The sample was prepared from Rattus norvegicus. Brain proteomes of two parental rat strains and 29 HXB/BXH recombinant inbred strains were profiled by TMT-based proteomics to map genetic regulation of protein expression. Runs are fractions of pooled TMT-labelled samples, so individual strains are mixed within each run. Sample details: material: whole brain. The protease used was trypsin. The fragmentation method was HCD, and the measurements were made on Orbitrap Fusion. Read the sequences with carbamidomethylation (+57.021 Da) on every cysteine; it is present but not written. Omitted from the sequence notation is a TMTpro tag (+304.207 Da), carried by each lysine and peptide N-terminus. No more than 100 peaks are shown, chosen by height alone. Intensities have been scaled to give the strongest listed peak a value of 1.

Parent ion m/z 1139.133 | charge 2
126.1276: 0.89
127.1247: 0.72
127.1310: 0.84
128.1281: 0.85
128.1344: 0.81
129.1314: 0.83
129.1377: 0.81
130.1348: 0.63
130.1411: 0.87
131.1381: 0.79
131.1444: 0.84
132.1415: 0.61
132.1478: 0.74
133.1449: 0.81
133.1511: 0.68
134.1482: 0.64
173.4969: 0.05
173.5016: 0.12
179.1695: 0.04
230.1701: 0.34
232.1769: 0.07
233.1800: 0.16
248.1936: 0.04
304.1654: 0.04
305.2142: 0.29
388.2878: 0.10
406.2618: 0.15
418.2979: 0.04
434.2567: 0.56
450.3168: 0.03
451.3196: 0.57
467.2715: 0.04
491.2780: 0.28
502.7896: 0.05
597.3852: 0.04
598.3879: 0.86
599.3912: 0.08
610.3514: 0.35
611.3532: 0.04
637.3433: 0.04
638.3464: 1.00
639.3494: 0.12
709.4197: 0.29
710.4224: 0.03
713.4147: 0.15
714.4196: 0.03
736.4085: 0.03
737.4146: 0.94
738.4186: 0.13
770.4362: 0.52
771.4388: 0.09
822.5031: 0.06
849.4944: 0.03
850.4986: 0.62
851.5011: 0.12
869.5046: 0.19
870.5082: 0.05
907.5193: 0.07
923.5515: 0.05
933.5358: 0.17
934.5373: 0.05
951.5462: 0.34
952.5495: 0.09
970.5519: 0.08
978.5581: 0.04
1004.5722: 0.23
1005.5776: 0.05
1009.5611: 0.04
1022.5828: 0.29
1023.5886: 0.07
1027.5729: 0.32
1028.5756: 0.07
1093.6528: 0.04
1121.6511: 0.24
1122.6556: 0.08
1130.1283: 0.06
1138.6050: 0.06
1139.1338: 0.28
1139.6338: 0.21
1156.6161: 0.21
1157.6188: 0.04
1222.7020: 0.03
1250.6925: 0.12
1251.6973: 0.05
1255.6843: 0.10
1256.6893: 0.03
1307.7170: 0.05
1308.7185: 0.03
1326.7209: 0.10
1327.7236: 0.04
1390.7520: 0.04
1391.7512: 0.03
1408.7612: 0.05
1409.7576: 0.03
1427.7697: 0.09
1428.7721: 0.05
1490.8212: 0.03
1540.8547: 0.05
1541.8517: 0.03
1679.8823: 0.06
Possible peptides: {"EGFVLTAVEGTVGDFK": "secure"}
Modified residues: only the fixed ones
Calculated mass: 2276.2549 Da
Matched intensity: 94%
Bonds covered: 15 of 15
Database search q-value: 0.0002
Protein: Nodal modulator 1 (Nomo1, D3ZSA9)
Residues: 848-863
Measured neutral mass: 2276.251 Da
Ions assigned: 126.1276 -> reporter ion, 127.1247 -> reporter ion, 127.1310 -> reporter ion, 128.1281 -> reporter ion, 128.1344 -> reporter ion, 129.1314 -> reporter ion, 129.1377 -> reporter ion, 130.1348 -> reporter ion, 130.1411 -> reporter ion, 131.1381 -> reporter ion, 131.1444 -> reporter ion, 132.1415 -> reporter ion, 132.1478 -> reporter ion, 133.1449 -> reporter ion, 133.1511 -> reporter ion, 134.1482 -> reporter ion, 304.1654 -> internal-GFV, 305.2142 -> intact tag, 406.2618 -> a1+, 434.2567 -> b1+, 451.3196 -> y1+, 491.2780 -> b2+, 598.3879 -> y2+, 599.3912 -> y2+ 13C, 610.3514 -> a3+, 611.3532 -> a3+ 13C, 638.3464 -> b3+, 639.3494 -> b3+ 13C, 709.4197 -> a4+, 710.4224 -> a4+ 13C, 713.4147 -> y3+, 714.4196 -> y3+ 13C, 737.4146 -> b4+, 738.4186 -> b4+ 13C, 770.4362 -> y4+, 771.4388 -> y4+ 13C, 822.5031 -> a5+, 850.4986 -> b5+, 851.5011 -> b5+ 13C, 869.5046 -> y5+, 870.5082 -> y5+ 13C, 923.5515 -> a6+, 933.5358 -> b6-H2O+, 934.5373 -> b6-H2O+ 13C, 951.5462 -> b6+, 952.5495 -> b6+ 13C, 970.5519 -> y6+, 1004.5722 -> b7-H2O+, 1005.5776 -> b7-H2O+ 13C, 1009.5611 -> y7-H2O+, 1022.5828 -> b7+, 1023.5886 -> b7+ 13C, 1027.5729 -> y7+, 1028.5756 -> y7+ 13C, 1093.6528 -> a8+, 1121.6511 -> b8+, 1122.6556 -> b8+ 13C, 1130.1283 -> precursor-H2O++, 1139.1338 -> precursor++, 1139.6338 -> precursor++ 13C, 1156.6161 -> y8+, 1157.6188 -> y8+ 13C, 1222.7020 -> a9+, 1250.6925 -> b9+, 1251.6973 -> b9+ 13C, 1255.6843 -> y9+, 1256.6893 -> y9+ 13C, 1307.7170 -> b10+, 1308.7185 -> b10+ 13C, 1326.7209 -> y10+, 1327.7236 -> y10+ 13C, 1390.7520 -> b11-H2O+, 1391.7512 -> b11-H2O+ 13C, 1408.7612 -> b11+, 1409.7576 -> b11+ 13C, 1427.7697 -> y11+, 1428.7721 -> y11+ 13C, 1540.8547 -> y12+, 1541.8517 -> y12+ 13C, 1679.8823 -> b14+